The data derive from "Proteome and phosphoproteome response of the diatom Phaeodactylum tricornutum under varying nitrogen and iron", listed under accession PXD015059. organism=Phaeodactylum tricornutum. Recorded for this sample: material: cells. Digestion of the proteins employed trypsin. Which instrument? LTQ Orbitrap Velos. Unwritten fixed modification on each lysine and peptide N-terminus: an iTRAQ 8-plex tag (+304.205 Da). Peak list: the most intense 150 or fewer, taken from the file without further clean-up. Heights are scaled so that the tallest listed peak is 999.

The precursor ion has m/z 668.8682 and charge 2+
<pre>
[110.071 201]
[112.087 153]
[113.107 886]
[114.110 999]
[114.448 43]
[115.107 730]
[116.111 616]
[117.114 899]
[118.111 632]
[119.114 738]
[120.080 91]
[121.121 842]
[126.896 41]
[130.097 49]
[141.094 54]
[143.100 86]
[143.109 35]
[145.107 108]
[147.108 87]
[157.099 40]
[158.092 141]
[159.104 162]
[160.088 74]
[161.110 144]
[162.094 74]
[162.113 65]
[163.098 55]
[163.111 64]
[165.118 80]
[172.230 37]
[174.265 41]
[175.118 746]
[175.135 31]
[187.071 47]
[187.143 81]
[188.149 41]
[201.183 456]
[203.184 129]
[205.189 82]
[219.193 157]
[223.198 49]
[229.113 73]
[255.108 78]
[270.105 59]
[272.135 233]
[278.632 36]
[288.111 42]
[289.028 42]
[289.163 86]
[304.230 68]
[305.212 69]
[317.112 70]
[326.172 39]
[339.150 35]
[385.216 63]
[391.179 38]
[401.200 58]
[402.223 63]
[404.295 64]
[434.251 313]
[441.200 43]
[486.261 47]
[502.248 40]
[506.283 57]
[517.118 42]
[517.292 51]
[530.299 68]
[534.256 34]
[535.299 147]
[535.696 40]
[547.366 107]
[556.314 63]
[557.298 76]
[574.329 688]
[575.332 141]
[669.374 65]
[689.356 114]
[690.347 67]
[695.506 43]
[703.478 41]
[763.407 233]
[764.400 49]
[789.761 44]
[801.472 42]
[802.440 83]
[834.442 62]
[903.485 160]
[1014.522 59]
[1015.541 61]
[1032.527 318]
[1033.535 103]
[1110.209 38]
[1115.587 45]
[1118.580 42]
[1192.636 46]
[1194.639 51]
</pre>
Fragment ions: 112.087 is immonium R-NH3, 113.107 is reporter, 114.110 is reporter, 115.107 is reporter, 116.111 is reporter, 117.114 is reporter, 118.111 is reporter, 119.114 is reporter, 121.121 is reporter, 158.092 is y1-NH3, 175.118 is y1, 187.071 is internal DA, 272.135 is y2-NH3, 289.163 is y2, 305.212 is tag ion, 385.216 is y3-NH3, 401.200 is internal TIDA, 434.251 is b1, 486.261 is y4-NH3, 517.292 is b2-H2O, 535.299 is b2, 556.314 is y5-H2O, 557.298 is y5-NH3, 574.329 is y5, 575.332 is y5+i, 689.356 is y6, 763.407 is b4, 802.440 is y7, 834.442 is b5, 903.485 is y8
Leading candidate: ETIDATLNR (confidence 0.99)
Calculated monoisotopic mass: 1335.7301 Da; Cleavages seen: 7 of 8; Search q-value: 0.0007; Residues whose order the peaks leave open: T6-L7